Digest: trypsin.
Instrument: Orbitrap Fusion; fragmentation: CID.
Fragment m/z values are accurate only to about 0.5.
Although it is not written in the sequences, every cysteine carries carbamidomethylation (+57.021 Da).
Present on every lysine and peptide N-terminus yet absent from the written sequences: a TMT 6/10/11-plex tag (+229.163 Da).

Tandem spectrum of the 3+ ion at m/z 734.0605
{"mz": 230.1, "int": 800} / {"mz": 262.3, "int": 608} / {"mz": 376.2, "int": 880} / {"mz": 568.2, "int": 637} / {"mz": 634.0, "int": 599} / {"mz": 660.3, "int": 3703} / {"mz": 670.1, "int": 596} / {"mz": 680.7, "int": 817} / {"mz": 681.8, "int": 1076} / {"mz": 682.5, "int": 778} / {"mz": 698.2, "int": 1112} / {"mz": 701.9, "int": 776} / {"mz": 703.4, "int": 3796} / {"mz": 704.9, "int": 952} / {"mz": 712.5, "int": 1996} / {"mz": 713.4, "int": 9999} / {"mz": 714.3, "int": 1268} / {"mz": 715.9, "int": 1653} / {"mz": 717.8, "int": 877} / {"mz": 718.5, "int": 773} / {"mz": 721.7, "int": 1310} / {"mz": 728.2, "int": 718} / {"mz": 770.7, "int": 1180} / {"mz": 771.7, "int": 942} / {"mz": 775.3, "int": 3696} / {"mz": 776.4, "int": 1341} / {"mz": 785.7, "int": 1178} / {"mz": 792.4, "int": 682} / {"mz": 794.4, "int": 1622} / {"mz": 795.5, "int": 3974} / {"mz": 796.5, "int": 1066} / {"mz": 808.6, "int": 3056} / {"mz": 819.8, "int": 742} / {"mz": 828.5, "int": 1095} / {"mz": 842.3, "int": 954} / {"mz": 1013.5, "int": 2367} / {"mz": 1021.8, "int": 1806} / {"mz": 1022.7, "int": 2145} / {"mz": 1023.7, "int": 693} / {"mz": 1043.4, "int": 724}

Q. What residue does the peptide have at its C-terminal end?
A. Arginine (R)

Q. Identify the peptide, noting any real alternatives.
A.
#1 SVEDDWSKPLPPSER - very strong, 99%

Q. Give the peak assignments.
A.
b4: 660.3
y6: 698.2
b8(2+): 703.4
y10(2+): 713.4
precursor-18(3+): 728.2
y11(2+): 770.7
b5: 775.3
b5 isotope: 776.4
y7: 795.5
y7 isotope: 796.5
b10(2+): 808.6
y12(2+): 828.5
b14(2+): 1013.5

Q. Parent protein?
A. ATP-dependent RNA helicase DDX3Y (DDX3Y, O15523), residues 129 to 143.

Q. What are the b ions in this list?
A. b4, b5, b8, b10 and b14.

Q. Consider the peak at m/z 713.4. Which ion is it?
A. m/z 713.4 is y10(2+): the last 10 residues (WSKPLPPSER), charge 2+.

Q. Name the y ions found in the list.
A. y6, y7, y10, y11 and y12.